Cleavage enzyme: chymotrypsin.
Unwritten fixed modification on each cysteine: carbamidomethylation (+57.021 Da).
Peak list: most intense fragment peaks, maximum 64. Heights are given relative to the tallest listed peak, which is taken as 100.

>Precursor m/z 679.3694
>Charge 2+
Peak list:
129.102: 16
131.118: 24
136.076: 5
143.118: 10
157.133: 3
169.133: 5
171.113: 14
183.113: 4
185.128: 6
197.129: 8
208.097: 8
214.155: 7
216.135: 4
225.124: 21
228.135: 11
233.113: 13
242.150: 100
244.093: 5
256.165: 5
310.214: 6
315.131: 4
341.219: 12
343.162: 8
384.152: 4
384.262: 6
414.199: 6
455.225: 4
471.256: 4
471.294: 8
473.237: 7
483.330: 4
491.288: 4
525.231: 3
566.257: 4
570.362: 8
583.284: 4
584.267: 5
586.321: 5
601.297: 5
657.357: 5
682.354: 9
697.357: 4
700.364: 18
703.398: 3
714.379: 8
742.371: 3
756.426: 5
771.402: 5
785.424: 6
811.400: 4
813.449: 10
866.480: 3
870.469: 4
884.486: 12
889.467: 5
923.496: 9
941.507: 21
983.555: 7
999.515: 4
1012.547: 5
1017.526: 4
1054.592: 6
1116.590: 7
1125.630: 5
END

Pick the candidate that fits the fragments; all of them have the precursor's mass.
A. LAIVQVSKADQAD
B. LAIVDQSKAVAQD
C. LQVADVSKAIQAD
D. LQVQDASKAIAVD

Result: D, LQVQDASKAIAVD.

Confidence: secure, 99%
Fragment assignments: {"internal-AV-28": 143.118, "internal-AI-28": 157.133, "internal-AV": 171.113, "internal-AI": 185.128, "a2": 214.155, "internal-SK": 216.135, "b2-17": 225.124, "internal-QV": 228.135, "y2": 233.113, "b2": 242.150, "internal-QD": 244.093, "internal-AIA": 256.165, "internal-QDA": 315.131, "b3": 341.219, "internal-VQD": 343.162, "internal-KAIA": 384.262, "internal-VQDA": 414.199, "b9^2": 471.256, "y7": 703.398, "a7": 714.379, "b7": 742.371, "y8-18": 756.426, "b8": 870.469, "y9": 889.467, "b9-18": 923.496, "b9": 941.507, "y10-18": 999.515, "y10": 1017.526, "b10": 1054.592, "y11": 1116.590, "b11": 1125.630}